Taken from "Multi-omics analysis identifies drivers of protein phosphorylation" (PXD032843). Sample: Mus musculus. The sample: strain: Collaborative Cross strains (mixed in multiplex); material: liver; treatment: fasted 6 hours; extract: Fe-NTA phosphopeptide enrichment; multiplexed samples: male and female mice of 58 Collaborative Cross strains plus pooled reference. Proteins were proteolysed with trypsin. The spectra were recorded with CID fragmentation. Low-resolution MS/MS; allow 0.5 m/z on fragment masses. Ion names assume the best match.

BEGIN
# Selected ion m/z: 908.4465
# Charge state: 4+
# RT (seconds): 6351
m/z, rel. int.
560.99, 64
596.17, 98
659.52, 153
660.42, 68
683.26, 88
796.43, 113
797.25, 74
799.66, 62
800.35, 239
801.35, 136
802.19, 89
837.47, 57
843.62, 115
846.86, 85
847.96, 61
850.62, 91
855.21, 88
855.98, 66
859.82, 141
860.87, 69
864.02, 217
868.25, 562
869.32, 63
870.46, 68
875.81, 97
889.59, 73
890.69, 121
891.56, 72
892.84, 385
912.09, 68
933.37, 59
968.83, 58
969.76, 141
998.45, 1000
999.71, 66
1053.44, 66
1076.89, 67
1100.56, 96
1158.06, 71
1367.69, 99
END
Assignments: y5 = 800.35; y16^2+ = 1076.89; b5 = 683.26; b6 = 796.43; b7 = 933.37; b10^2+ = 596.17; b14^2+ = 855.21; b16^2+ = 968.83; b6 isotope = 797.25; y5 isotope = 801.35
Top candidate: (+229.16)-LGLAVIHGEAQC(+57.02)TELDM(+15.99)DDGRHS(+79.97)PPMVK(+229.16) - 0.85
Calculated mass: 3629.7447 Da | Cleavages seen: 8 of 27 | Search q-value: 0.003 | Species: Mus musculus | Residues the ladder does not order: L1-V5, G8-A10, Q11-C12, T13-E14, L15-D16, M17-S23, P24-K28